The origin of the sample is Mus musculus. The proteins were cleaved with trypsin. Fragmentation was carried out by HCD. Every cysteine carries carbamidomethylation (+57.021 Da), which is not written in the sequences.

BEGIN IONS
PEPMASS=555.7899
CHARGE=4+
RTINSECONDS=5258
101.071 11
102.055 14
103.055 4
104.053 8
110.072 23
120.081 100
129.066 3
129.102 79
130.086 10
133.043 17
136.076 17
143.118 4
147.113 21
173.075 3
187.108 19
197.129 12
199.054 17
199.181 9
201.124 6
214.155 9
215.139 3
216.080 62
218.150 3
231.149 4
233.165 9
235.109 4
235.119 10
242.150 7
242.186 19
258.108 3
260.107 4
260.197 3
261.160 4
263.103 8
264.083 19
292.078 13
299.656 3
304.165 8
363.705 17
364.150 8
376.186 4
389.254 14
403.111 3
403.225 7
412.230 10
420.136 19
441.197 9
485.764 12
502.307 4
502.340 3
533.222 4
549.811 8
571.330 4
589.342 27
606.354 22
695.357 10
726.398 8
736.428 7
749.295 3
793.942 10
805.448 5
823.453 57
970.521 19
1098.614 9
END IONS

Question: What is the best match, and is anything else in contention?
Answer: CMQLTDFILKFPHSARQK, near certain

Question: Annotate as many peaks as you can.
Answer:
y1+	147.113
y4+	502.307
y5+	589.342
y6+	726.398
y6++	363.705
y7+	823.453
y7++	412.230
y8+	970.521
y8++	485.764
y9+	1098.614
y9++	549.811
y10++	606.354
y12++	736.428
y13++	793.942
b2+	292.078
b3+	420.136
b4+	533.222
b6+	749.295
y1-H2O+	129.102
y1-NH3+	130.086
y5-H2O+	571.330
y7-H2O+	805.448
y7-H2O++	403.225
b3-NH3+	403.111
a1+	133.043
a2+	264.083
int(LT-H2O)	197.129
int(QL-CO)	214.155
int(LT)	215.139
int(FI-CO)	233.165
int(DF-CO)	235.109
int(PH)	235.119
int(QL)	242.150
int(LK)	242.186
int(MQ)	260.107
int(FI)	261.160
int(DF)	263.103
int(TDF)	364.150
int(DFI)	376.186
int(LKF)	389.254
int(FILK)	502.340
immonium Q	101.071
immonium M	104.053
immonium H	110.072
immonium F	120.081

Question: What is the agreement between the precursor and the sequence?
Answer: The error is -1.7 ppm relative to the theoretical m/z of 555.7909.

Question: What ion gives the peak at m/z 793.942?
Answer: That peak, m/z 793.942, is y13++: the last 13 residues (DFILKFPHSARQK), charge 2+.

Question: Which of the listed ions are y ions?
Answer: y1, y4, y5, y6, y7, y8, y9, y10, y12 and y13.